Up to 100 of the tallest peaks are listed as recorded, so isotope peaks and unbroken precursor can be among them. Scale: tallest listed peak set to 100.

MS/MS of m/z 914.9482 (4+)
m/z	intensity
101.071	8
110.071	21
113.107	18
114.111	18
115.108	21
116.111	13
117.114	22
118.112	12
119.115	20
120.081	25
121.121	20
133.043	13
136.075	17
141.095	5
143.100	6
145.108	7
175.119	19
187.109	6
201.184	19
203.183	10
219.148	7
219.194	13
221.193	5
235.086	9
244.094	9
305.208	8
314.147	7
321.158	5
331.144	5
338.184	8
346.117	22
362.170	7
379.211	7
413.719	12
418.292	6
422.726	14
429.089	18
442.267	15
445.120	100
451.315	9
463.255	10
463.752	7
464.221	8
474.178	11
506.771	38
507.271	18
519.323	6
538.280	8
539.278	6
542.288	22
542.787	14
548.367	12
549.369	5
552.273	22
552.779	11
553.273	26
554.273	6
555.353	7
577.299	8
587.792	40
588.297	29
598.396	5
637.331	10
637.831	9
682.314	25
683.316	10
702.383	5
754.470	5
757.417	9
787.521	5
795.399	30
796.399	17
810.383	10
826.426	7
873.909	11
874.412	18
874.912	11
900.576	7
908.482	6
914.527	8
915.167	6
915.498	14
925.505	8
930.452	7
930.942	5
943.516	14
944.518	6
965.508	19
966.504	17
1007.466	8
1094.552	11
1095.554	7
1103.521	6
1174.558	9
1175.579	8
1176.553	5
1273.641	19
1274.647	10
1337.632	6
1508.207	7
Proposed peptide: [iTRAQ8plex]-HLSDSVC[Carbamidomethyl]AVC[Carbamidomethyl]GQQIFVDVNEEGIIENTYR
Certainty: secure
Formula: C149[13C]7H246N43[15N]O53S2
Calculated monoisotopic mass: 3655.7554 Da
Error: +2.3 ppm
Bond coverage: 20 of 28
Measured neutral mass: 3655.764 Da
Explained peaks: y1 175.12 | y2 338.18 | y4 553.27 | y5 682.31 | y6 795.40 | y7 908.48 | y8 965.51 | y9 1094.55 | y11 1337.63 | y26^2 1508.21 | b1 442.27 | b2 555.35 | b4 757.42 | b4^2 379.21 | b5^2 422.73 | b6 943.52 | b7 1103.52 | b7^2 552.27 | b8 1174.56 | b8^2 587.79 | b9 1273.64 | b9^2 637.33 | b13^2 873.91 | b14^2 930.45 | y2-NH3 321.16 | b5-H2O 826.43 | b5-H2O^2 413.72 | b6-H2O 925.51 | b6-H2O^2 463.26 | SV internal 187.11 | NE internal 244.09 | GQQ internal 314.15 | VC[Carbamidomethyl]A internal 331.14 | C[Carbamidomethyl]GQ internal 346.12 | FVD internal 362.17 | C[Carbamidomethyl]GQQ internal 474.18 | imm. Q 101.07 | imm. H 110.07 | imm. C(cam) 133.04 | imm. Y 136.08 | cleaved tag 305.21 | reporter ion 113.11 | reporter ion 114.11 | reporter ion 115.11 | reporter ion 116.11 | reporter ion 117.11 | reporter ion 118.11 | reporter ion 119.12 | reporter ion 121.12 | b6-H2O^2 13C 463.75 | b7^2 13C 552.78 | y4 13C 554.27 | b8^2 13C 588.30 | b9^2 13C 637.83 | y5 13C 683.32 | y6 13C 796.40 | b13^2 13C 874.41 | b13^2 13C2 874.91 | b14^2 13C 930.94 | b6 13C 944.52 | y8 13C 966.50 | y9 13C 1095.55 | b8 13C 1175.58 | b9 13C 1274.65

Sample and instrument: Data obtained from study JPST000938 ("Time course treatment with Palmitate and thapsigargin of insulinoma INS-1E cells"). Sampled organism(s): Rattus rattus. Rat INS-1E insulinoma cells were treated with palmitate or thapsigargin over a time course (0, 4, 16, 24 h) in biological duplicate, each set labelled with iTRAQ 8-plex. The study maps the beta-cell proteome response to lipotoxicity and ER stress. Sample details: material: INS-1E insulinoma cells; strain: INS-1E. The digestion used trypsin. Peptides were fragmented with HCD and the spectra were recorded on LTQ Orbitrap Velos.